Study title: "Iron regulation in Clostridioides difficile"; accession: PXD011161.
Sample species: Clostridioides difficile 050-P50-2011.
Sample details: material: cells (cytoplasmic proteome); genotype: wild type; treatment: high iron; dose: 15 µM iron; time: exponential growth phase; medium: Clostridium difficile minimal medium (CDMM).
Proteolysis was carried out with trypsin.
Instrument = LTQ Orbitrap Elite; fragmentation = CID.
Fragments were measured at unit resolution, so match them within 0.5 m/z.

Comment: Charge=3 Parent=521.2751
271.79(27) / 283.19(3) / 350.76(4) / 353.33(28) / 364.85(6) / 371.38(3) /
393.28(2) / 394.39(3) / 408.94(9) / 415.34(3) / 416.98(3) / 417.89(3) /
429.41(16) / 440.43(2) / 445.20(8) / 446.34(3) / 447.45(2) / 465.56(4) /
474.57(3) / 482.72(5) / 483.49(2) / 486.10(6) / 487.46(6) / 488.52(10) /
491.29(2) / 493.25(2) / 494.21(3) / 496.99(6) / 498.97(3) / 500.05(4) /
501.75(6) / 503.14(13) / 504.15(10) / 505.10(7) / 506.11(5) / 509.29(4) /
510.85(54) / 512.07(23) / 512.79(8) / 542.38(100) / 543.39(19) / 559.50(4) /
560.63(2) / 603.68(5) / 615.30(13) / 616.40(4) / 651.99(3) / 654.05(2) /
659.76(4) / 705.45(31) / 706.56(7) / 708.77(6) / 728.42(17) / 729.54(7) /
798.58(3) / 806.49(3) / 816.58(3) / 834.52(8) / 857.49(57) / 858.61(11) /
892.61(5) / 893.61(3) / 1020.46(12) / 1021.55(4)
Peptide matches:
#1 KIEDELEYPGQIK	99%
Calculated monoisotopic mass: 1560.8035 Da
Matched intensity: 69%
Bond coverage: 5 of 12
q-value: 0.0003
Protein's organism: Clostridioides difficile
Neutral mass: 1560.803 Da
Order taken from the database: K1-E5, G10-K13
Peak annotations:
y5++: 271.79
y6++ or b3-H2O+: 353.33
b6++: 364.85
y7-H2O++: 408.94
y7++: 417.89
b7++: 429.41
y4+: 445.20
y4+ isotope: 446.34
b8++: 510.85
y5+: 542.38
y5+ isotope: 543.39
b9++: 559.50
b5+: 615.30
b5+ isotope: 616.40
y6+: 705.45
y6+ isotope: 706.56
b6+: 728.42
b6+ isotope: 729.54
y7+: 834.52
b7+: 857.49
b7+ isotope: 858.61
b8+: 1020.46
b8+ isotope: 1021.55